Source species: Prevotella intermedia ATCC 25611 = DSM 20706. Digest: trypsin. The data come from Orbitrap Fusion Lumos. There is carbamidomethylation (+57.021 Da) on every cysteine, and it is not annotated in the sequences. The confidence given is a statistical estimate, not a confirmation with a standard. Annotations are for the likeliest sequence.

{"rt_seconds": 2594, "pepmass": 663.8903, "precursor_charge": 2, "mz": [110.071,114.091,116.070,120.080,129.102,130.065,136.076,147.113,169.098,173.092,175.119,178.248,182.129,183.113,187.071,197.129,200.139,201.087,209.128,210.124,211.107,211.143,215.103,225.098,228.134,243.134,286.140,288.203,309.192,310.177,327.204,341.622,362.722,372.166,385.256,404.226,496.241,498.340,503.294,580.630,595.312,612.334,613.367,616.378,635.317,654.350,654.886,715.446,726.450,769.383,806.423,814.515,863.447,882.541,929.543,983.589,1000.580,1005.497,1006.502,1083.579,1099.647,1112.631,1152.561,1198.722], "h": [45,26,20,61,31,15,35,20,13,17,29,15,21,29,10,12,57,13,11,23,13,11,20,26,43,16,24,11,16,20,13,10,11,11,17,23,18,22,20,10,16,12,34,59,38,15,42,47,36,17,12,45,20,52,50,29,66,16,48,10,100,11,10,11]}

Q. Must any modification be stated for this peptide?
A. Nope.

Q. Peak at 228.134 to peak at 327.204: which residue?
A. The gap is 99.070, which matches valine (V), residue mass 99.068.

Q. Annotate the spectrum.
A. 175.119 (y1 +R) | 404.226 (y4 +ATG) | 503.294 (y5 +V) | 616.378 (y6 +L) | 715.446 (y7 +V) | 814.515 (y8 +V) | 929.543 (y9 +D) | 1000.580 (y10 +A) | 1099.647 (y11 +V) | 1198.722 (y12 +V) | 228.134 (b2 +QV) | 327.204 (b3 +V) | 612.334 (b6 +ADV) | 210.124 (b2-H2O) | 211.107 (b2-NH3) | 309.192 (b3-H2O) | 310.177 (b3-NH3) | 496.241 (b5-NH3) | 595.312 (b6-NH3) | 200.139 (a2) | 654.886 (precursor-H2O^2+) | 173.092 (int. AT) | 187.071 (int. AD) | 215.103 (int. DV) | 286.140 (int. VAD)

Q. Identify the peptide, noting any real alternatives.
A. QVVADVVLVATGR
Chance of being right: 99%

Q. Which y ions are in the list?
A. y1, y4, y5, y6, y7, y8, y9, y10, y11 and y12.